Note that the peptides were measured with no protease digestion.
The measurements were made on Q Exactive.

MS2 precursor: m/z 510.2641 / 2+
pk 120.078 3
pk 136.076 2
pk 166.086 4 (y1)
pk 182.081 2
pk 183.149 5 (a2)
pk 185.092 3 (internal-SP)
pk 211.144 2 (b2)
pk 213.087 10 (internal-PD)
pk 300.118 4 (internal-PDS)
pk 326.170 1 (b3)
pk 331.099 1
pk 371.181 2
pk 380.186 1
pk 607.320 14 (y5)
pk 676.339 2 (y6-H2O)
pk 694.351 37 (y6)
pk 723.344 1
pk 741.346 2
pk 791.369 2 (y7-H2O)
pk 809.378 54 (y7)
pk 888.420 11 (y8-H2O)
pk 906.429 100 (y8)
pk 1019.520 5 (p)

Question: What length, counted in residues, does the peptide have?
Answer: The peptide has 9 residues.

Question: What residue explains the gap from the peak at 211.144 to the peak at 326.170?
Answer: Observed difference: 115.026. Matching residue: aspartate (D). Residue mass: 115.027.

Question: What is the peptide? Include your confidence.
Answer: LPDSPRSTF
Match probability: 0.99

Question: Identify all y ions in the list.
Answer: y1, y5, y6, y7 and y8.